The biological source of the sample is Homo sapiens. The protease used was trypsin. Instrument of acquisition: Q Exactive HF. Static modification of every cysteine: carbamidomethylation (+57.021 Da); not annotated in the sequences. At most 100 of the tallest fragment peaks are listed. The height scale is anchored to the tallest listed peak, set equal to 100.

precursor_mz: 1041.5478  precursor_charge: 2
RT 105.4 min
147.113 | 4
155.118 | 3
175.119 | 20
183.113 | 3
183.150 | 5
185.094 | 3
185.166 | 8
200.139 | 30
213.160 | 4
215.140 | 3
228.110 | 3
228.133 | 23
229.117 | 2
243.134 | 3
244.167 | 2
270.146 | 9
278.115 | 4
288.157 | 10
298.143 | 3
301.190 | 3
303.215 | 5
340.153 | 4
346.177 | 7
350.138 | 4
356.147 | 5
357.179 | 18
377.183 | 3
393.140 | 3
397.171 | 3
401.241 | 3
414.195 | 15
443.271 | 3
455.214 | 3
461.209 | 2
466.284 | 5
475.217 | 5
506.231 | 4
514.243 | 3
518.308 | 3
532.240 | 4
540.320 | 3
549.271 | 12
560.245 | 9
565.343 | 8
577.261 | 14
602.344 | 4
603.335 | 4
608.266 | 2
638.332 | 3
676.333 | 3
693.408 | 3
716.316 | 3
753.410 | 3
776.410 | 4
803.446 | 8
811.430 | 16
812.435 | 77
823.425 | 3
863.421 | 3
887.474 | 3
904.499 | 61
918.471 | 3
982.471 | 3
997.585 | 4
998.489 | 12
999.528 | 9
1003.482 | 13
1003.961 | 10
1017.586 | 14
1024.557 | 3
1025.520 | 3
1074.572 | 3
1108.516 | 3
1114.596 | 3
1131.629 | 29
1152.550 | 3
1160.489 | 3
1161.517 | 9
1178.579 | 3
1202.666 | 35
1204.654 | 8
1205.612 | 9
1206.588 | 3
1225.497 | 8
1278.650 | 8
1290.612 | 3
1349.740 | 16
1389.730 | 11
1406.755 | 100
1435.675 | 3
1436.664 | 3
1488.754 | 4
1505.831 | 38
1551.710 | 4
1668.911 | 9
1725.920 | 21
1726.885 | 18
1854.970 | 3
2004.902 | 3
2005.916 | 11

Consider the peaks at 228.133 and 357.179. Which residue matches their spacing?
The gap amounts to 129.046; the matching residue is glutamate (E) at residue mass 129.043.

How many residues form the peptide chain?
Length: 18 residues.

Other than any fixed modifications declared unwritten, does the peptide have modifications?
No.

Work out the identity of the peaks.
147.113 -> y1 +K, 303.215 -> y2 +R, 466.284 -> y3 +Y, 565.343 -> y4 +V, 693.408 -> y5 +Q, 904.499 -> y7 +PN, 1017.586 -> y8 +L, 1131.629 -> y9 +N, 1202.666 -> y10 +A, 1349.740 -> y11 +F, 1406.755 -> y12 +G, 1505.831 -> y13 +V, 753.410 -> y13(2+), 1668.911 -> y14 +Y, 1725.920 -> y15 +G, 1854.970 -> y16 +E, 228.133 -> b2 +NL, 357.179 -> b3 +E, 414.195 -> b4 +G, 577.261 -> b5 +Y, 676.333 -> b6 +V, 1178.579 -> b11, 887.474 -> y7-NH3, 1114.596 -> y9-NH3, 1389.730 -> y12-NH3, 340.153 -> b3-NH3, 397.171 -> b4-NH3, 560.245 -> b5-NH3, 716.316 -> b7-NH3, 200.139 -> a2, 549.271 -> a5, 215.140 -> internal LE-CO, 243.134 -> internal LE, 350.138 -> internal EGY, 377.183 -> internal GYVG

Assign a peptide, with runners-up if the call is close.
NLEGYVGFANLPNQVYRK 0.99
Likely co-fragmented peptide: VLDNYLTSPLPEEVDETSAEDEGVSQRK (3+), giving 213.160 -> b2, 518.308 -> y4, 918.471 -> y8, 1435.675 -> y13, 2004.902 -> y18